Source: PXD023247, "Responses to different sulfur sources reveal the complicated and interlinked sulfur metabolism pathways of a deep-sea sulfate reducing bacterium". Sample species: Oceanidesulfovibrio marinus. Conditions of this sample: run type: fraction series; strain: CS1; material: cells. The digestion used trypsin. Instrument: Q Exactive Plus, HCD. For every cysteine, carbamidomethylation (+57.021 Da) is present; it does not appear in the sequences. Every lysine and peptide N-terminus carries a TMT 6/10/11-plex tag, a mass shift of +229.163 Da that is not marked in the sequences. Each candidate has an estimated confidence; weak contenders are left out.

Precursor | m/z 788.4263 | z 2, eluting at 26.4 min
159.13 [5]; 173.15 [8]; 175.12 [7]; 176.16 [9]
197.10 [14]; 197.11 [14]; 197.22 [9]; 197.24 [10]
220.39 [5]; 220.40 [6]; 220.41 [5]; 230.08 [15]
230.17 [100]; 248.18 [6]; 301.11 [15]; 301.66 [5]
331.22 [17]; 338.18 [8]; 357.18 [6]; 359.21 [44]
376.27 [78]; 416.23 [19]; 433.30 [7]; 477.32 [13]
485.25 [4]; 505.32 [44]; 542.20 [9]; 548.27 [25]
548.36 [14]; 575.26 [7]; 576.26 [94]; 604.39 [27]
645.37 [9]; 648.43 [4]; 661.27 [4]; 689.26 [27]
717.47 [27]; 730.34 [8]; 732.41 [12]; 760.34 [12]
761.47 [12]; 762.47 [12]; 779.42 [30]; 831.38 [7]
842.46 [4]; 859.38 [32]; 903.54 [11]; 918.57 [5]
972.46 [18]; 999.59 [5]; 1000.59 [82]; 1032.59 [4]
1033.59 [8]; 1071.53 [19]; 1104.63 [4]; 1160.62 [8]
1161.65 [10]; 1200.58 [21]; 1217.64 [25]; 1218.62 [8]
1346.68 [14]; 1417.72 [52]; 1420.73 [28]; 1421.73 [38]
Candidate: EGCPGELVEK
Chance of being right: 99%
Mods: only the fixed ones | Chemical formula: C62[13C]8H116N14[15N]2O22S | Cleavages seen: 9 of 9 | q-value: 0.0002 | Observed mass: 1574.838 Da | Order not fixed by the main ion series: none
Fragment assignments: intact tag (230.17); b(3)+ (576.26); y(7)+ (1000.59); y(1)+ (376.27); b(1)+ (359.21); y(2)+ (505.32); b(6)+ (859.38); precursor-H2O++ (779.42); y(3)+ (604.39); y(4)+ (717.47); a(3)+ (548.27); y(9)+ (1217.64); b(9)+ (1200.58); b(2)+ (416.23); b(8)+ (1071.53); b(7)+ (972.46); a(1)+ (331.22); y(6)+ (903.54); y(8)+ (1160.62); b(5)+ (730.34); a(6)+ (831.38)